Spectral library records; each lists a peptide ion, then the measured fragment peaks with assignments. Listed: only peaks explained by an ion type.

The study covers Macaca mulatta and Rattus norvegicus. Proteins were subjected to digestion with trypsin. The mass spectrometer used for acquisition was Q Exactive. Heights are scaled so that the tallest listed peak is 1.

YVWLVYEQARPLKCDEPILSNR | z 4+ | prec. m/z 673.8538
  185.163[0.115] [int(LV-CO)]
  213.158[0.038] [int(LV)]
  235.143[1.000] [a2]
  263.138[0.238] [b2]
  272.174[0.465] [int(WL-CO)]
  286.153[0.058] [int(VW)]
  300.168[0.374] [int(WL)]
  350.208[0.036] [y6^2+]
  376.190[0.102] [y3]
  399.233[0.058] [int(VWL)]
  449.216[0.065] [b3]
  489.275[0.169] [y4]
  602.359[0.098] [y5]
  678.006[0.044] [y17^3+]
  699.409[0.426] [y6]
  711.036[0.061] [y18^3+]
  806.429[0.053] [y14^2+]
  828.451[0.193] [y7]
  870.461[0.126] [y15^2+]
  926.473[0.039] [y16-NH3^2+]
  934.980[0.191] [y16^2+]
  943.473[0.050] [y8]
  1016.512[0.534] [y17^2+]
  1046.485[0.135] [y9]
  1066.048[0.444] [y18^2+]
  1122.587[0.105] [y19^2+]
  1384.714[0.059] [y12]
Estimated confidence: 99%

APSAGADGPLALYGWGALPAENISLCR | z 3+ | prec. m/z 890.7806
  201.121[0.029] [int(IS)]
  211.143[0.030] [int(PL)]
  244.108[0.040] [int(GW)]
  301.128[0.026] [int(GWG)]
  315.142[0.039] [int(WGA)]
  478.240[0.042] [y4]
  501.750[0.090] [y9^2+]
  570.255[0.027] [b7]
  705.366[0.093] [y6]
  819.404[0.030] [b10-H2O]
  834.411[0.049] [y7]
  837.406[0.091] [b10]
  905.449[0.082] [y8]
  908.439[0.125] [b11]
  1002.494[1.000] [y9]
  1021.526[0.164] [b12]
  1115.573[0.093] [y10]
  1184.581[0.039] [b13]
  1186.612[0.050] [y11]
  1223.578[0.037] [b14-H2O]
  1241.599[0.168] [b14]
  1243.627[0.174] [y12]
  1555.733[0.032] [b17]
Estimated confidence: 99%

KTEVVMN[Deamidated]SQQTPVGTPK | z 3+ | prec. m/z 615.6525
  129.102[0.434] [y1-H2O]
  130.086[0.061] [y1-NH3]
  147.113[0.120] [y1]
  169.133[0.106] [int(PV-CO)]
  197.128[0.107] [int(PV)]
  203.066[0.082] [int(N[Deamidated]S)]
  213.086[0.069] [int(TE-H2O)]
  216.098[0.116] [int(SQ)]
  226.155[0.096] [y2-H2O]
  231.097[0.094] [int(TE)]
  244.165[0.568] [y2]
  247.075[0.103] [int(MN[Deamidated])]
  254.150[0.066] [int(PVG)]
  299.680[0.193] [y6^2+]
  330.165[0.124] [int(TEV)]
  345.214[0.077] [y3]
  355.197[0.227] [int(TPVG)]
  359.191[0.044] [b3]
  384.224[0.254] [y4-H2O]
  402.234[0.128] [y4]
  458.259[0.262] [b4]
  501.304[0.075] [y5]
  529.335[0.116] [a5]
  539.315[0.076] [b5-H2O]
  557.328[0.582] [b5]
  580.346[0.217] [y6-H2O]
  598.355[1.000] [y6]
  681.389[0.102] [y7-H2O]
  688.368[0.322] [b6]
  699.402[0.451] [y7]
  803.391[0.350] [b7]
  809.452[0.118] [y8-H2O]
  810.438[0.163] [y8-NH3]
  827.459[0.252] [y8]
  872.415[0.086] [b8-H2O]
  890.429[0.151] [b8]
  938.494[0.074] [y9-NH3]
  1000.470[0.075] [b9-H2O]
  1018.481[0.150] [b9]
  1146.545[0.075] [b10]
Estimated confidence: 99%

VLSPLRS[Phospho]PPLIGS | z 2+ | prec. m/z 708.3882
  106.049[0.079] [y1]
  145.059[0.328] [y2-H2O]
  163.070[0.113] [y2]
  185.163[1.000] [a2]
  213.158[0.658] [b2]
  258.143[0.311] [y3-H2O]
  276.153[0.213] [y3]
  300.189[0.302] [b3]
  583.341[0.117] [y6]
  666.430[0.075] [b6]
  735.443[0.510] [b7-H3PO4]
  833.418[0.231] [b7]
  1018.585[0.096] [y10-H3PO4]
  1116.555[0.110] [y10]
  1140.601[0.507] [b10]
  1203.591[0.232] [y11]
Estimated confidence: 98%